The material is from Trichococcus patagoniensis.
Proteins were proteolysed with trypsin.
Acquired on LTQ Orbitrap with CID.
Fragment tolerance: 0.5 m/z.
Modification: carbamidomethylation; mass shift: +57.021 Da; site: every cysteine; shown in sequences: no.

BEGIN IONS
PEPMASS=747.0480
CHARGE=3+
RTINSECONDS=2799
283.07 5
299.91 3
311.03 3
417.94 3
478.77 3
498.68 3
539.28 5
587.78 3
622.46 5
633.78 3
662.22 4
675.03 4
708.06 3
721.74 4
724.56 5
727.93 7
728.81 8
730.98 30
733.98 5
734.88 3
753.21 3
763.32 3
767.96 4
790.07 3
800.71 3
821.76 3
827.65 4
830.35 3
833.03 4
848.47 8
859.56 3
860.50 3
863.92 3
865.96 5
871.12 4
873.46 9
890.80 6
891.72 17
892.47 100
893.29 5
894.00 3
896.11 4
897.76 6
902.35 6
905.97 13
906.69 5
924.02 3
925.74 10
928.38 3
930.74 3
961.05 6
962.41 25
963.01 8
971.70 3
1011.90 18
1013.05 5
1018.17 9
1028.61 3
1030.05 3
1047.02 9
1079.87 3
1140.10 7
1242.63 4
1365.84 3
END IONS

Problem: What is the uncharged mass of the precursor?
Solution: Result 2238.122 Da; calc: (m/z − 1.00728) × 3.

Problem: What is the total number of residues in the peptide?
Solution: Residue count: 21.

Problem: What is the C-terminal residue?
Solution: Lysine, written K.

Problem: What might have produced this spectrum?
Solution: DTVIDGLAITKDDFM[+15.9949]GIVDGK - 99%

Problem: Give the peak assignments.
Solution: 727.93 -> y13++ | 763.32 -> y14++ | 848.47 -> y16++ | 905.97 -> y17++ | 961.05 -> b18++ | 962.41 -> y18++ | 1011.90 -> y19++ | 1018.17 -> b19++ | 1047.02 -> b20++ | 1242.63 -> b12

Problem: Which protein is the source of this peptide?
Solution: DhaL domain-containing protein (C8U37_12628, A0A2T5IAE7), residues 463 to 483.

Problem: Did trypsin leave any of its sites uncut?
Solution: 1 missed: after K11.